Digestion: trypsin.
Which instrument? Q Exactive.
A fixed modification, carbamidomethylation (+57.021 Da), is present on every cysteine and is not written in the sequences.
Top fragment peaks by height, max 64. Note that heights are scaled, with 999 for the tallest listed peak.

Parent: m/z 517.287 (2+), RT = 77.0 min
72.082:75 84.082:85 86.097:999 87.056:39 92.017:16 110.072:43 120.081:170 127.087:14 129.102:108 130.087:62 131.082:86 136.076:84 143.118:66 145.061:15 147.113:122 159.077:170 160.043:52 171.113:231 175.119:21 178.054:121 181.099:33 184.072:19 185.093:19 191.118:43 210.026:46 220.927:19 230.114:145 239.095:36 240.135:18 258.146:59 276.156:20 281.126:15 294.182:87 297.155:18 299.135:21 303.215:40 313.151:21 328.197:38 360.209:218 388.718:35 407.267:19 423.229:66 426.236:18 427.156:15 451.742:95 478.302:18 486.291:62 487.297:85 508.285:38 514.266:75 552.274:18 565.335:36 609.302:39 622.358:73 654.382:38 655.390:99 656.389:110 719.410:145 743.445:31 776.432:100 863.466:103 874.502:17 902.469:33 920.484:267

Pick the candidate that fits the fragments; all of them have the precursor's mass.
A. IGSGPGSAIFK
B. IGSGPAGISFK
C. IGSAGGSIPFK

Option A, IGSGPGSAIFK. Matched b and y ions per candidate: 14 for A, 11 for B and 8 for C.

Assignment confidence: 99%
Ions assigned: 84.082 imm(K-NH3), 86.097 imm(L/I), 120.081 imm(F), 129.102 y1-H2O+, 130.087 y1-NH3+, 131.082 int(SA-CO), 143.118 a2+, 145.061 int(GS), 147.113 y1+, 159.077 int(SA), 171.113 b2+, 240.135 b3-H2O+, 258.146 b3+, 294.182 y2+, 297.155 b4-H2O+, 299.135 int(GSGP), 313.151 int(PGSA), 360.209 y7++, 388.718 y8++, 407.267 y3+, 423.229 y9-H2O++, 426.236 int(PGSAI), 451.742 y10-H2O++, 478.302 y4+, 508.285 p-H2O++, 565.335 y5+, 609.302 b8-H2O+, 622.358 y6+, 719.410 y7+, 776.432 y8+, 863.466 y9+, 902.469 y10-H2O+, 920.484 y10+